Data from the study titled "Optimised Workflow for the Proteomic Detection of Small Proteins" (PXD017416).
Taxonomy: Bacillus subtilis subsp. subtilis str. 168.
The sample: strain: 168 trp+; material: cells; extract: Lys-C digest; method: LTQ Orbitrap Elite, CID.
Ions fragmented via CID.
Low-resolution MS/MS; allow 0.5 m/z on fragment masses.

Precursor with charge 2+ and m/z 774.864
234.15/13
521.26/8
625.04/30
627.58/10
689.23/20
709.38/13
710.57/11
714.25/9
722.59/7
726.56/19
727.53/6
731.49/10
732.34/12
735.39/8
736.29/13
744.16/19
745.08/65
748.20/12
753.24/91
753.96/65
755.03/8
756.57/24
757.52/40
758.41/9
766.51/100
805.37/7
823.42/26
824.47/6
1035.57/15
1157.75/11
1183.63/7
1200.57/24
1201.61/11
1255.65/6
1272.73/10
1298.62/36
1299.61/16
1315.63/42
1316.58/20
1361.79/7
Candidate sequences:
#1 (carb)-QEGRLVSGGTGDDSK (more likely than not, 80%)
#2 something else (less likely, 20%)
Precursor neutral mass: 1547.713 Da
Matched peaks: 1315.63 (b13), 1298.62 (b13-17), 625.04 (y13(2+)), 823.42 (y9), 1200.57 (b12), 1316.58 (b13 isotope), 689.23 (y14(2+)), 726.56 (b6), 1299.61 (b13-17 isotope), 1035.57 (y11), 709.38 (b6-17), 234.15 (y2), 736.29 (y8), 1201.61 (b12 isotope), 521.26 (y5), 805.37 (y9-18), 1183.63 (b12-17), 727.53 (b6 isotope), 824.47 (y9 isotope)